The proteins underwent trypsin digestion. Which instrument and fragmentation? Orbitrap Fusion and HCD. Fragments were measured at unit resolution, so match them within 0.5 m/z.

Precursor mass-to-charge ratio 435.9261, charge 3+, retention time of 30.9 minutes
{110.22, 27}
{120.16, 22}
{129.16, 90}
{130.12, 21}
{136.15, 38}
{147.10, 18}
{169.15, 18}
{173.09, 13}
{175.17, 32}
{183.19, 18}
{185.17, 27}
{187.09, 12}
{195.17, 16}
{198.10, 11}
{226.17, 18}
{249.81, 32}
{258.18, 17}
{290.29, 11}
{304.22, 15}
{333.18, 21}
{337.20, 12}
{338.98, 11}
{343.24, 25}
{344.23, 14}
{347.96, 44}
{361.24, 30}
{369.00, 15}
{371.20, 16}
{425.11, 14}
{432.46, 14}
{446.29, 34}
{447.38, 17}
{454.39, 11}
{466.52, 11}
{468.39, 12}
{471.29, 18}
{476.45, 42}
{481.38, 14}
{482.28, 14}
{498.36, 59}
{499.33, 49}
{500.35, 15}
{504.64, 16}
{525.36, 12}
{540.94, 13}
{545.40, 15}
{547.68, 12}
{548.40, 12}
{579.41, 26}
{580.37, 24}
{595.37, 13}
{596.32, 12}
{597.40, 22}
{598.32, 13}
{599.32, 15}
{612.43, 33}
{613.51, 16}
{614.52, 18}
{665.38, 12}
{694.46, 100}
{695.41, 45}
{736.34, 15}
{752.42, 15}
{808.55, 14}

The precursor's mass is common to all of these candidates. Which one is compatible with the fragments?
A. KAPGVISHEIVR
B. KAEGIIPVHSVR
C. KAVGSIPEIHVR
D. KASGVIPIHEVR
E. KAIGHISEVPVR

KAEGIIPVHSVR, choice B.

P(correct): 99%
Fragment assignments: imm H 110.22, y1 175.17, b2-NH3 183.19, y4++ 249.81, y3-H2O 343.24, y6++ 347.96, y3 361.24, y4 498.36, y5-H2O 579.41, y5 597.40, b6 612.43, b6 13C 613.51, y6 694.46, y6 13C 695.41, b8 808.55